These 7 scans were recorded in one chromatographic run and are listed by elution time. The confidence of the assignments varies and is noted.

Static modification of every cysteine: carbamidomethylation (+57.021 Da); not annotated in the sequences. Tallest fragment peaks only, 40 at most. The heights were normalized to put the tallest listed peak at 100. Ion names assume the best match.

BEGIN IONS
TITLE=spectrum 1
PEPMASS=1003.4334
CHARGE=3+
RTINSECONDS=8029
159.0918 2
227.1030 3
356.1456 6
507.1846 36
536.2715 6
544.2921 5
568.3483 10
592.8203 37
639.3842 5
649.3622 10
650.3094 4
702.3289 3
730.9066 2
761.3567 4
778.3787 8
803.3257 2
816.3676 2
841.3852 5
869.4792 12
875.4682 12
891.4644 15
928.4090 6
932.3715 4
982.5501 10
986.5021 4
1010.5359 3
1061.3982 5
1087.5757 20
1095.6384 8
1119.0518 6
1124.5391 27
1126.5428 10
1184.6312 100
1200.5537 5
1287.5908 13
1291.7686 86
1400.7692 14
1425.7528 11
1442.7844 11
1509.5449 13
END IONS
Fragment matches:
| m/z | ion |
|---|---|
| 536.2715 | y4 |
| 650.3094 | y5 |
| 778.3787 | y6 |
| 891.4644 | y7 |
| 1087.5757 | y9 |
| 544.2921 | y9²⁺ |
| 1184.6312 | y10 |
| 592.8203 | y10²⁺ |
| 803.3257 | b6 |
| 932.3715 | b7 |
| 1061.3982 | b8 |
| 1509.5449 | b12 |
| 761.3567 | y6-NH3 |
| 227.1030 | b4-NH3²⁺ |
| 159.0918 | imm. W |
Assignment: KPEDW[Dioxidation]DEEM[Oxidation]DGEWEPPVIQNPEYK
Confidence: 35%

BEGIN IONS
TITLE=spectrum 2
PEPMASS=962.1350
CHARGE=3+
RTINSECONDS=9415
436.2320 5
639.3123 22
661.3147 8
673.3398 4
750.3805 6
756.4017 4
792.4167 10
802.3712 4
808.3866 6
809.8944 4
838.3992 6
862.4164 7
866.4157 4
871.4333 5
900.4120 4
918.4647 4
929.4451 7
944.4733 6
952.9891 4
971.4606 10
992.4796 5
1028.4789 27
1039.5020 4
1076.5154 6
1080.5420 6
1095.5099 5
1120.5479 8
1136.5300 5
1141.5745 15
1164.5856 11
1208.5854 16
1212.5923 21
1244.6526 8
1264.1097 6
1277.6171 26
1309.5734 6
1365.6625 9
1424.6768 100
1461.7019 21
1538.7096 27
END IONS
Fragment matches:
| m/z | ion |
|---|---|
| 436.2320 | y3 |
| 808.3866 | y7 |
| 971.4606 | y8 |
| 1028.4789 | y9 |
| 1141.5745 | y10 |
| 1212.5923 | y11 |
| 1424.6768 | y13 |
| 1538.7096 | y14 |
| 838.3992 | y15²⁺ |
| 1080.5420 | y20²⁺ |
| 1095.5099 | b13 |
| 1208.5854 | b14 |
| 673.3398 | b15²⁺ |
| 1264.1097 | y25-NH3²⁺ |
Assignment: NPGAQGAGANSLGLHNPDALGYSVADNFR picked at isotope +1
Confidence: 80%
Competing matches: N[Deamidated]PGAQGAGANSLGLHNPDALGYSVADNFR [5%]
The 1 Da shift has two readings: isotope or deamidation.

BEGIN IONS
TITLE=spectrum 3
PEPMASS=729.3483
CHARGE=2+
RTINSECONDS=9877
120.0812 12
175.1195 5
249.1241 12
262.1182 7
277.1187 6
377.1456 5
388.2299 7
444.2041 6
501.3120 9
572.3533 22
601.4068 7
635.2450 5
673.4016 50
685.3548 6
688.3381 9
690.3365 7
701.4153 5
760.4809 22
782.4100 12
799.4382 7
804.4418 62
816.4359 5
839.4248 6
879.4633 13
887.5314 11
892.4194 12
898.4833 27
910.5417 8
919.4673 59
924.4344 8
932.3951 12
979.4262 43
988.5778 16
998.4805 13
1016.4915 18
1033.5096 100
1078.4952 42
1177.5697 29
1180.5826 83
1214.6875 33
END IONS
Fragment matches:
| m/z | ion |
|---|---|
| 175.1195 | y1 |
| 388.2299 | y3 |
| 501.3120 | y4 |
| 572.3533 | y5 |
| 673.4016 | y6 |
| 804.4418 | y7 |
| 919.4673 | y8 |
| 1033.5096 | y9 |
| 1180.5826 | y10 |
| 277.1187 | b2 |
| 1016.4915 | y9-NH3 |
| 635.2450 | b5-H2O |
| 249.1241 | a2 |
| 262.1182 | int. FN |
| 377.1456 | int. FND |
| 120.0812 | imm. F |
Assignment: EFFNDMTALNVR picked at isotope +1
Confidence: 99%
Monoisotopic mass: 1455.6816 Da; Share of listed intensity explained: 56%; Cleavages seen: 9 of 11; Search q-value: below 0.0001

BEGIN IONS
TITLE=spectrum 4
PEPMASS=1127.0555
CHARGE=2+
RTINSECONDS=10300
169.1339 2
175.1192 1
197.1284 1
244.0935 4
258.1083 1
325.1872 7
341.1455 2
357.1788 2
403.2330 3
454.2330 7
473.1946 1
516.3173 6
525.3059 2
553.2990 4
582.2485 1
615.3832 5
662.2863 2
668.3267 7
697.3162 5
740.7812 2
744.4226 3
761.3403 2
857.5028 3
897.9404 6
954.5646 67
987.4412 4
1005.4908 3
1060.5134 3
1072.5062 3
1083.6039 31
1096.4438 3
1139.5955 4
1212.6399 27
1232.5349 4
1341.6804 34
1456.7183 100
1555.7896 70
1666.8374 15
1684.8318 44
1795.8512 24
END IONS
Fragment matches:
| m/z | ion |
|---|---|
| 175.1192 | y1 |
| 403.2330 | y3 |
| 516.3173 | y4 |
| 615.3832 | y5 |
| 744.4226 | y6 |
| 857.5028 | y7 |
| 954.5646 | y8 |
| 1083.6039 | y9 |
| 1212.6399 | y10 |
| 1341.6804 | y11 |
| 1456.7183 | y12 |
| 1555.7896 | y13 |
| 1684.8318 | y14 |
| 244.0935 | b2 |
| 341.1455 | b3 |
| 697.3162 | b6 |
| 1795.8512 | y15-NH3 |
| 897.9404 | y15-H2O²⁺ |
| 169.1339 | int. PV-CO |
| 197.1284 | int. PV |
| 258.1083 | int. QE |
| 325.1872 | int. QPV |
| 357.1788 | int. VQE |
| 454.2330 | int. PVQE |
| 553.2990 | int. PVQEV |
| 668.3267 | int. PVQEVD |
Assignment: DQPVQEVDEEEPIEVIVER picked at isotope +1
Confidence: 99%
Monoisotopic mass: 2251.0856 Da; Share of listed intensity explained: 90%; Cleavages seen: 15 of 18; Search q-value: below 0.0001

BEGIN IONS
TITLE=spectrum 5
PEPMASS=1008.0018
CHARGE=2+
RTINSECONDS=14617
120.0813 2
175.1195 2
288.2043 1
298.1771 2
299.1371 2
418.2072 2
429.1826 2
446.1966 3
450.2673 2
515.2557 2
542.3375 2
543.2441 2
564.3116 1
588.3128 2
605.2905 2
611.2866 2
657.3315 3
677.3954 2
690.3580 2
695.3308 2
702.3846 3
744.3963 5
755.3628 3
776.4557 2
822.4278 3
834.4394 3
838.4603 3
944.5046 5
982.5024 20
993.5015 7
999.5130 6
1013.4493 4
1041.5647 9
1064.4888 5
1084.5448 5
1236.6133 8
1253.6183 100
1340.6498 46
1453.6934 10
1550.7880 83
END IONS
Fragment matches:
| m/z | ion |
|---|---|
| 175.1195 | y1 |
| 288.2043 | y2 |
| 564.3116 | y4 |
| 982.5024 | y8 |
| 1253.6183 | y11 |
| 1340.6498 | y12 |
| 1550.7880 | y14 |
| 299.1371 | b3-H2O |
| 657.3315 | b6-NH3 |
| 298.1771 | int. PLS |
| 543.2441 | int. PSSPSS |
| 120.0813 | imm. F |
Assignment: QTSFPLSPSSPSSFFELR picked at isotope +1
Confidence: 90%
Monoisotopic mass: 2012.9844 Da; Share of listed intensity explained: 72%; Cleavages seen: 7 of 17; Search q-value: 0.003

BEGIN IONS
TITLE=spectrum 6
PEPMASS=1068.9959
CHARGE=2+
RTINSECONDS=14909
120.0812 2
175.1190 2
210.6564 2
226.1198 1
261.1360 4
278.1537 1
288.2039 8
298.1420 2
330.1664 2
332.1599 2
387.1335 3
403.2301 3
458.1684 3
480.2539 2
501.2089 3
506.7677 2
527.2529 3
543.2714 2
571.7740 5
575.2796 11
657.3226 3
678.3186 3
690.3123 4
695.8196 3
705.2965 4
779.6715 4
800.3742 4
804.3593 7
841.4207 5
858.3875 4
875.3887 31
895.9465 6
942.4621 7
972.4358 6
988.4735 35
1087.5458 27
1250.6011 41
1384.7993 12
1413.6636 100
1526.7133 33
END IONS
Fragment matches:
| m/z | ion |
|---|---|
| 175.1190 | y1 |
| 288.2039 | y2 |
| 403.2301 | y3 |
| 575.2796 | y5 |
| 690.3123 | y6 |
| 804.3593 | y7 |
| 875.3887 | y8 |
| 988.4735 | y9 |
| 1087.5458 | y10 |
| 1250.6011 | y11 |
| 1413.6636 | y12 |
| 705.2965 | b7-H2O |
| 120.0812 | imm. F |
Assignment: GSGCTFIYYVIANDGDDLR picked at isotope +1
Confidence: 99%
Monoisotopic mass: 2134.9630 Da; Share of listed intensity explained: 69%; Cleavages seen: 11 of 18; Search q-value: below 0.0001

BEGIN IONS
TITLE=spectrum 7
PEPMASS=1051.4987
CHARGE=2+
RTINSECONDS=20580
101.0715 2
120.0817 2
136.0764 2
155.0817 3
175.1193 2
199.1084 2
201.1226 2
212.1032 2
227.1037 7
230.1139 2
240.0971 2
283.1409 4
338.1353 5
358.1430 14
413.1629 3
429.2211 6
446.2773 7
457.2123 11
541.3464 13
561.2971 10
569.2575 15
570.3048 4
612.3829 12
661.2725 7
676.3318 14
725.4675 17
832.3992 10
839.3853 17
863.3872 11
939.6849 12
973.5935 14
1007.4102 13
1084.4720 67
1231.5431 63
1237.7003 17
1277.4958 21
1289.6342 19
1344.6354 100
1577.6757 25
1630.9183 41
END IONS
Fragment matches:
| m/z | ion |
|---|---|
| 446.2773 | y3 |
| 561.2971 | y4 |
| 676.3318 | y5 |
| 839.3853 | y6 |
| 1084.4720 | y8 |
| 1231.5431 | y9 |
| 1344.6354 | y10 |
| 155.0817 | b2-H2O |
| 283.1409 | b3-H2O |
| 199.1084 | int. PE-CO |
| 212.1032 | int. TQ-H2O |
| 227.1037 | int. PE |
| 230.1139 | int. TQ |
| 358.1430 | int. PEM |
| 457.2123 | int. PEMV |
| 101.0715 | imm. Q |
| 120.0817 | imm. F |
| 136.0764 | imm. Y |
Assignment: ATQPEMVLFNMYDDWLK picked at isotope +1
Confidence: 90%
Monoisotopic mass: 2099.9696 Da; Share of listed intensity explained: 55%; Cleavages seen: 7 of 16; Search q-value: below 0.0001

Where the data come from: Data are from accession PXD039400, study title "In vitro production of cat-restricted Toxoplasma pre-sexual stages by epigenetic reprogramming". Species listed for the study: Homo sapiens and Toxoplasma gondii RH. Sample conditions: strain: RH AP2XII-1 mAID / AP2XI-2 mAID; material: infected human foreskin fibroblast cells; genotype: AP2XII-1 and AP2XI-2 conditional double knockdown (auxin-inducible degron); treatment: indole-3-acetic acid (AP2 depletion); time: 48 h; medium: DMEM with 10% fetal bovine serum. Protease used: trypsin. The peptides were measured on Q Exactive HF.